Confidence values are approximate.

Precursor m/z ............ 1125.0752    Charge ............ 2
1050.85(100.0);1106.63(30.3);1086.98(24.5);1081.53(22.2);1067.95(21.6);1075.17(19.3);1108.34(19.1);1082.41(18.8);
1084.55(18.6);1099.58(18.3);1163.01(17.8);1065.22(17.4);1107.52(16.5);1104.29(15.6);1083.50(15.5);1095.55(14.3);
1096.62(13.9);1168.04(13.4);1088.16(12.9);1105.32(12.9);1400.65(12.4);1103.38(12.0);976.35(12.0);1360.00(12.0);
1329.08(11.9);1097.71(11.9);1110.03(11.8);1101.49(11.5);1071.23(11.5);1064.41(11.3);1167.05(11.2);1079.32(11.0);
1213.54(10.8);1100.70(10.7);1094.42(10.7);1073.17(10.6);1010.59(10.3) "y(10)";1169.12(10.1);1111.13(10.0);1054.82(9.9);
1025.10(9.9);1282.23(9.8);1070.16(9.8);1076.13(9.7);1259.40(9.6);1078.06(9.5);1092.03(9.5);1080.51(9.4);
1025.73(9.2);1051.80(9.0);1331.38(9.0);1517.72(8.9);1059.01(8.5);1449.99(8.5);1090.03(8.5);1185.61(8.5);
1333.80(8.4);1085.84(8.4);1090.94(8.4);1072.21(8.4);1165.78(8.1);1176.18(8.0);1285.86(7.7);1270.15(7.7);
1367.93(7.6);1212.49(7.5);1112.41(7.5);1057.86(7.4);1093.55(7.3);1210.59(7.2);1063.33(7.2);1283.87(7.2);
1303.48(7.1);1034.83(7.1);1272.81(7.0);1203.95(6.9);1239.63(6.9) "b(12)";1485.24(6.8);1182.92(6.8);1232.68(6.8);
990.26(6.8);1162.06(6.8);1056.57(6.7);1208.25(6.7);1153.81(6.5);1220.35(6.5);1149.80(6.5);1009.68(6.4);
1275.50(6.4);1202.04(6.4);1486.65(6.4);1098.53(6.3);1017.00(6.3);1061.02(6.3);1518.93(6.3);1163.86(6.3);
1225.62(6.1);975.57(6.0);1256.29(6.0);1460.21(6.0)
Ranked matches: {"DVGHAEVEFVVGPIPVDDGIGK": "60%"}

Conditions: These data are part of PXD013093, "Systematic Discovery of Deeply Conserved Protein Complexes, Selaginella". The sample was taken from Selaginella moellendorffii. Sample conditions: run type: fraction series; material: green tissue; extract: native protein extract, size exclusion chromatography; fraction: SEC fraction 23. Cleavage enzyme: trypsin. Which instrument? Orbitrap Fusion Lumos. The fragment scans are low resolution (about ±0.5 m/z).